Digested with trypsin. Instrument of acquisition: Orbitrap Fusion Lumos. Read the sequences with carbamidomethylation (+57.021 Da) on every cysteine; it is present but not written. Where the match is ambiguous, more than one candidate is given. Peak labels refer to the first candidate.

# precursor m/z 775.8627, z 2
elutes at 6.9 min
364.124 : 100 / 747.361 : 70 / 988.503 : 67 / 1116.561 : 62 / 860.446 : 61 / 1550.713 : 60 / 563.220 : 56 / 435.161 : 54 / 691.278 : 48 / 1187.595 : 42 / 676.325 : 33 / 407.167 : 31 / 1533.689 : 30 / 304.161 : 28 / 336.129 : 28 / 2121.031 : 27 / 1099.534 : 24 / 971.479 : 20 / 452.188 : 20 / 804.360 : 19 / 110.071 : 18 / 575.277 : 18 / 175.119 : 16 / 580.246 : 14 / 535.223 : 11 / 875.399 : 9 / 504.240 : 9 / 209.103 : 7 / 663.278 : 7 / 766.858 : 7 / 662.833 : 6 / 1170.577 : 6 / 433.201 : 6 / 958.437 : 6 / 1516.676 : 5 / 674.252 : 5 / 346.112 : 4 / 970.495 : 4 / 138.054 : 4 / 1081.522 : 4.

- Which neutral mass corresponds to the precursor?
  In daltons, 1549.711, from (m/z − 1.00728) × 2.

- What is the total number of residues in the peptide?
  14 residues long.

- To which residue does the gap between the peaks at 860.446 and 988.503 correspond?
  Observed 128.057, residue mass 128.059, matched to glutamine (Q).

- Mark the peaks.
  - 175.12: y1
- 304.16: y2
- 433.20: y3
- 504.24: y4
- 575.28: y5
- 676.33: y6
- 747.36: y7
- 860.45: y8
- 988.50: y9
- 1116.56: y10
- 1187.60: y11
- 662.83: y12++
- 364.12: b3
- 435.16: b4
- 563.22: b5
- 691.28: b6
- 804.36: b7
- 875.40: b8
- 970.50: y9-H2O
- 971.48: y9-NH3
- 1099.53: y10-NH3
- 1170.58: y11-NH3
- 346.11: b3-H2O
- 674.25: b6-NH3
- 958.44: b9-H2O
- 336.13: a3
- 407.17: a4
- 535.22: a5
- 766.86: parent-H2O++
- 1550.71: parent
- 209.10: int HA
- 452.19: int DHAQ
- 110.07: immonium H

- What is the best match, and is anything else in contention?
  (pyro)-QDHAQQLATAAEER (high, 99%)

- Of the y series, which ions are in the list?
  y1, y2, y3, y4, y5, y6, y7, y8, y9, y10, y11 and y12.

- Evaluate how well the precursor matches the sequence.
  -0.8 ppm, based on a calculated m/z of 775.8633.

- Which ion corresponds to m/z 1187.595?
  m/z: 1187.595 | Ion: y11 | Description: the last 11 residues (AQQLATAAEER), charge 1+